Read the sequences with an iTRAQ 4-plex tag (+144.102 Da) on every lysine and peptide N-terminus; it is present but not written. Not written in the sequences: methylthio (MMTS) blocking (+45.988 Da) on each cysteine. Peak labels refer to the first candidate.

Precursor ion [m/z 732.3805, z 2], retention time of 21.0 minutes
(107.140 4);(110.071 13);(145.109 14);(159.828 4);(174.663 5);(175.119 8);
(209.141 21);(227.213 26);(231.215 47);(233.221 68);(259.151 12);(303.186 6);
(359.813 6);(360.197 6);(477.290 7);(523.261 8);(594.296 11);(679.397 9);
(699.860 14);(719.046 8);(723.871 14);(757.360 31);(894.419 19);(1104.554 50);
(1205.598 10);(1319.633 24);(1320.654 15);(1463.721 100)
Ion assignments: 175.12 (y1 +R); 523.26 (y5); 594.30 (y6 +A); 757.36 (y7 +Y); 894.42 (y8 +H); 1104.55 (y10 +PL); 1205.60 (y11 +T); 259.15 (b1 +N); 360.20 (b2 +T); 110.07 (Imm-H); 145.11 (whole tag)
Top hit: NTPLHYAAGYGR
Conf.: 99%
Other possibilities: none close
Modified residues: only the fixed ones | Formula: C63[13C]3H98N19[15N]O18 | Calculated monoisotopic mass: 1462.7439 Da | Precursor error: +1.7 ppm | Share of listed intensity explained: 32% | Bonds covered: 7 of 11 | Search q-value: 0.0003 | Precursor neutral mass: 1462.746 Da | Order not fixed by the main ion series: P3-L4, A8-G11

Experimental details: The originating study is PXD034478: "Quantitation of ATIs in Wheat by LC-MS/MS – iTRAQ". The study covers Triticum aestivum and Triticum turgidum subsp. durum. Experimental condition: material: wholemeal flour (grain); extract: total extractable protein (50% 1-propanol, Tris-HCl, DTT), tryptic peptides; itraq mix: control cultivar (114, 116) and ATI-silenced line (115, 117). enzyme=trypsin. The measurements were made on Q Exactive HF.